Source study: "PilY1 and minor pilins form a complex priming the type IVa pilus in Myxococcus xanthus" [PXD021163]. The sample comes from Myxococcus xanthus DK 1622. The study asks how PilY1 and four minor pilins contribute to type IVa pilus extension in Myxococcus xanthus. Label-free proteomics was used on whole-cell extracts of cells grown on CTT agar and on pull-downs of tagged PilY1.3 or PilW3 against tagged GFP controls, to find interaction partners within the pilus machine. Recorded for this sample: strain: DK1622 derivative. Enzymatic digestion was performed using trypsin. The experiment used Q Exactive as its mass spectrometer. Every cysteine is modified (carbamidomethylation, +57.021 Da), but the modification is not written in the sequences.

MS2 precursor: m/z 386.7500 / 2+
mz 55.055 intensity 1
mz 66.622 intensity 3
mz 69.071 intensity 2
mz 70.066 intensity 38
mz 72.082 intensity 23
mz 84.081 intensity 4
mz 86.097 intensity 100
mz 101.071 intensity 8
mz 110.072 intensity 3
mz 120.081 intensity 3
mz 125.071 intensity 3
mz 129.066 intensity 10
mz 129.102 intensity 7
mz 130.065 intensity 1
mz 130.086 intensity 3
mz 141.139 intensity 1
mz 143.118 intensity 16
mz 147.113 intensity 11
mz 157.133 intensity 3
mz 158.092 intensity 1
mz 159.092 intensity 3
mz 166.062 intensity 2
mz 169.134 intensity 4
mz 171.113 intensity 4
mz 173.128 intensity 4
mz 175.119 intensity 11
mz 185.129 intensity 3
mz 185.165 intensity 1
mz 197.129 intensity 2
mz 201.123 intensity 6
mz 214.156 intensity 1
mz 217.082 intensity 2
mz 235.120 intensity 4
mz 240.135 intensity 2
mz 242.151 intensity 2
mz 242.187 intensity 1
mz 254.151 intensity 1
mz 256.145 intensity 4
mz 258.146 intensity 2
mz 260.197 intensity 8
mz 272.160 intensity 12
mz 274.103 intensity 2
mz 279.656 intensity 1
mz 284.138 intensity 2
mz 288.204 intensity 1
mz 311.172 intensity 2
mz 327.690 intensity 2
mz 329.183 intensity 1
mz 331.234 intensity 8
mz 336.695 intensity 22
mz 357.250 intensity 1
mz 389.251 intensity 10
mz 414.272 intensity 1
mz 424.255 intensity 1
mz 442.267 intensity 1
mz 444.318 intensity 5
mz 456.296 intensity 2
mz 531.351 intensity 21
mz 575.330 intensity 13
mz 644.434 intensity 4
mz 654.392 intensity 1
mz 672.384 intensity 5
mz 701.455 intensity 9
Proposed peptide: AGISIALK
Reliability: 99%
Alternatives: none found
Mass error: +0.0 ppm | From protein: DNA-directed RNA polymerase subunit beta' (rpoC, Q1D7U2)
Peak annotations:
| m/z | ion |
|---|---|
| 84.081 | imm(K-NH3) |
| 86.097 | imm(L/I) |
| 101.071 | a2 |
| 129.066 | b2 |
| 129.102 | y1-H2O |
| 130.086 | y1-NH3 |
| 143.118 | int GI-CO |
| 147.113 | y1 |
| 157.133 | int IA-CO |
| 171.113 | int GI |
| 173.128 | int IS-CO |
| 185.129 | int IA |
| 201.123 | int IS |
| 214.156 | a3 |
| 240.135 | int GIS-H2O |
| 242.151 | b3 |
| 242.187 | y2-H2O |
| 254.151 | int SIA-H2O |
| 258.146 | int GIS |
| 260.197 | y2 |
| 272.160 | int SIA |
| 311.172 | b4-H2O |
| 329.183 | b4 |
| 331.234 | y3 |
| 414.272 | a5 |
| 424.255 | b5-H2O |
| 442.267 | b5 |
| 444.318 | y4 |
| 531.351 | y5 |
| 644.434 | y6 |
| 701.455 | y7 |